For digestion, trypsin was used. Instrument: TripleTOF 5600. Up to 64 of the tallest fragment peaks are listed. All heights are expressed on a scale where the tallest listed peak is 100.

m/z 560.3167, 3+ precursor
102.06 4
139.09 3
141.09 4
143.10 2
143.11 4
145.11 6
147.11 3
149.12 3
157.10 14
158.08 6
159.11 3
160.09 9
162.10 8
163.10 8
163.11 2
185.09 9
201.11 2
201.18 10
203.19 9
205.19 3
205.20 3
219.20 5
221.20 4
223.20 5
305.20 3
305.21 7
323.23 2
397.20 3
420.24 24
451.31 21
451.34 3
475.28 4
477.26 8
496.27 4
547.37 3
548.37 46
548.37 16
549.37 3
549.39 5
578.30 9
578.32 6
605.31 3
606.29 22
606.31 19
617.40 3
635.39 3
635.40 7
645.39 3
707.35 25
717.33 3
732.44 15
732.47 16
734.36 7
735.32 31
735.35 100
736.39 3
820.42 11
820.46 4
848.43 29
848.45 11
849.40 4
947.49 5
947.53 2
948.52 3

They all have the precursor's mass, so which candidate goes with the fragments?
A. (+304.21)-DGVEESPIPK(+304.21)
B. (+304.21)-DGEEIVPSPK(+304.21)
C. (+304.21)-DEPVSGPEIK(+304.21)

B, which is (+304.21)-DGEEIVPSPK(+304.21). Per candidate, the matched b and y ions number 4 for A, 10 for B and 2 for C.

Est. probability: 0.99
Assignments:
m/z 451.31: y1
m/z 548.37: y2
m/z 635.40: y3
m/z 732.47: y4
m/z 420.24: b1
m/z 477.26: b2
m/z 606.31: b3
m/z 735.35: b4
m/z 848.43: b5
m/z 947.49: b6
m/z 617.40: y3-H2O
m/z 717.33: b4-H2O
m/z 578.30: a3
m/z 707.35: a4
m/z 157.10: PS-CO internal
m/z 185.09: PS internal
m/z 102.06: imm E
m/z 305.21: intact tag